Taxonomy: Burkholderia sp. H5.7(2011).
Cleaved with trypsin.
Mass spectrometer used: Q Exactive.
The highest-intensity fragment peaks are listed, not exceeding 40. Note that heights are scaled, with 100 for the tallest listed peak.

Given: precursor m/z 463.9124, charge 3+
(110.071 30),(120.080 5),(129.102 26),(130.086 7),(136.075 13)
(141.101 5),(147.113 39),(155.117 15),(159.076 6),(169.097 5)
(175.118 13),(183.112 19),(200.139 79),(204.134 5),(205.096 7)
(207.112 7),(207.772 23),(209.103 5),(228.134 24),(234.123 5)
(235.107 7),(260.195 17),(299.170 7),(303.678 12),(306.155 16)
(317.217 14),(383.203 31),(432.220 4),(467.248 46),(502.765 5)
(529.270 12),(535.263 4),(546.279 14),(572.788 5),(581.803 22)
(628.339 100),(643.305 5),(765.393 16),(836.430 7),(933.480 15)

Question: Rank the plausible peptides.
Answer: NLASAPAHPVQER
How sure: 99%

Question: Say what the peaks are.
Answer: 175.118 [y1 +R]; 432.220 [y3 +QE]; 628.339 [y5 +PV]; 765.393 [y6 +H]; 383.203 [y6^2+]; 836.430 [y7 +A]; 933.480 [y8 +P]; 467.248 [y8^2+]; 502.765 [y9^2+ +A]; 546.279 [y10^2+ +S]; 581.803 [y11^2+ +A]; 228.134 [b2 +NL]; 299.170 [b3 +A]; 572.788 [y11-18^2+]; 200.139 [a2]; 141.101 [int AP-28]; 159.076 [int AS]; 169.097 [int AP]; 209.103 [int AH]; 306.155 [int PAH]; 110.071 [imm H]